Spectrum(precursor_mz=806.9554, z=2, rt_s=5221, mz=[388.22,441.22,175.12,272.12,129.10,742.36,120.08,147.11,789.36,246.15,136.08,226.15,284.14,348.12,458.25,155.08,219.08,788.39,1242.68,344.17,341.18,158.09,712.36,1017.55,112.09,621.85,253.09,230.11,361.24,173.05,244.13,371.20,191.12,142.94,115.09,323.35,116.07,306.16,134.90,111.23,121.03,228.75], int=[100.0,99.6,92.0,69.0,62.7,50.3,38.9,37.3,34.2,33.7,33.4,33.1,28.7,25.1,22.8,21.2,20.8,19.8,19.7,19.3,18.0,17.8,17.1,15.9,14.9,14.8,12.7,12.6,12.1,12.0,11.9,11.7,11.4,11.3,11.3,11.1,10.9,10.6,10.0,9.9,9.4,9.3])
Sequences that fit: {"GDVVPKDVNASVATIK": "90%"}
PTMs: none
Formula: C70H121N19O24
Theoretical neutral mass: 1611.8832 Da
Mass error: +8.1 ppm
Intensity explained: 23%
Cleavages seen: 6 of 15
Residues whose order the peaks leave open: G1-D2, P5-K6, D7-A13, T14-I15
Peaks accounted for:
| m/z | ion |
|---|---|
| 129.10 | y1-H2O |
| 147.11 | y1 |
| 173.05 | b2 |
| 244.13 | a3 |
| 272.12 | b3 |
| 361.24 | y3 |
| 371.20 | b4 |
| 621.85 | y12^2+ |
| 1017.55 | y10 |
| 1242.68 | y12 |

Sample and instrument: The sample was sourced from Chlamydomonas reinhardtii. Conditions of this sample: strain: M32; genotype: wild type; material: isolated cilia. The protein sample was treated with trypsin for digestion. Precursors were fragmented using HCD; instrument: Q Exactive HF.